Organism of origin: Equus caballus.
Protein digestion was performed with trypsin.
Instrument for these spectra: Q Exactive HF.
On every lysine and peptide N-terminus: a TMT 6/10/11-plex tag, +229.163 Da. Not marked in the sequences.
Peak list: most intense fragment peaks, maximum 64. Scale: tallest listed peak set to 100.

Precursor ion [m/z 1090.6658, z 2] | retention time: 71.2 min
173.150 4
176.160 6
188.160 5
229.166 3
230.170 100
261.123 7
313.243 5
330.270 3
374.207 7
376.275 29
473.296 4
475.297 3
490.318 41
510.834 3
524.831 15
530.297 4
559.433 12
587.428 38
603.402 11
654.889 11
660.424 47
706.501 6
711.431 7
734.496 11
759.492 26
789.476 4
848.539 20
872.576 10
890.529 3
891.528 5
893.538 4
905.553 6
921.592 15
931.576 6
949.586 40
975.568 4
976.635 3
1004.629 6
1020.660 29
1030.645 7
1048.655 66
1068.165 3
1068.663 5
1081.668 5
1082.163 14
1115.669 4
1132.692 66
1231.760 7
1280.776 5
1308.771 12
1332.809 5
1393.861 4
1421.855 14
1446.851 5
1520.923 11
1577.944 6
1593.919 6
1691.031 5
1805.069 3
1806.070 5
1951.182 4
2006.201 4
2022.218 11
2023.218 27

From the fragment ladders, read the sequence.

Neutral mass 2179.317 Da (precursor m/z 1090.6658, 2+).

Start at 19.018 (water plus a proton) and follow the y series from the C-terminus:
y1 376.275: +357.257 = K(+229.16)
y2 490.318: +114.043 = N
y3 603.402: +113.084 = L/I
y4 660.424: +57.022 = G
y5 759.492: +99.068 = V
y6 872.576: +113.084 = L/I
y8 1132.692: +260.116 = possibly L/I + M(+15.99), or P + Y
y9 1231.760: +99.068 = V
y10 1332.809: +101.049 = T
y11 1446.851: +114.042 = N
y12 1593.919: +147.068 = F
Delta (MH+ - last y): 586.41 = K(+229.16) with the terminal +229.16

b series, read from the N-terminus, starting from a proton (1.007):
b1 587.428: +586.421 = K(+229.16) with the terminal +229.16
b2 734.496: +147.068 = F
b3 848.539: +114.043 = N
b4 949.586: +101.047 = T
b5 1048.655: +99.069 = V
b7 1308.771: +260.116 = possibly L/I + M(+15.99), or P + Y
b8 1421.855: +113.084 = L/I
b9 1520.923: +99.068 = V
b10 1577.944: +57.021 = G
b11 1691.031: +113.087 = L/I
b12 1805.069: +114.038 = N
Delta (MH+ - H2O - last b): 357.24 = K(+229.16)

Combined: KFNTV[260.116]LVGLNK. These steps give only the mass of each gap. I and L are not distinguished.

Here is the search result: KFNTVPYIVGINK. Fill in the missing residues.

Gap 260.116 -> PY (260.116)
Total: 2179.334 Da calculated, 2179.317 Da from the precursor.

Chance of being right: 99%
Fragment ions:
230.170 → cleaved tag
1048.655 → b5
1132.692 → y8
660.424 → y4
490.318 → y2
949.586 → b4
587.428 → b1
1020.660 → a5
376.275 → y1
759.492 → y5
848.539 → b3
921.592 → a4
1082.163 → precursor-17^2
1421.855 → b8
1308.771 → b7
559.433 → a1
1520.923 → b9
603.402 → y3
654.889 → b7^2
734.496 → b2
872.576 → y6
711.431 → b8^2
374.207 → int PYI
261.123 → int PY
1030.645 → b5-18
1231.760 → y9
706.501 → a2
1593.919 → y12
931.576 → b4-18
1577.944 → b10
1446.851 → y11
1806.070 → b12 iso1
1332.809 → y10
1081.668 → precursor-18^2
1280.776 → a7
1691.031 → b11
1393.861 → a8
530.297 → int PYIVG
789.476 → b10^2
1115.669 → y8-17
473.296 → y2-17
1805.069 → b12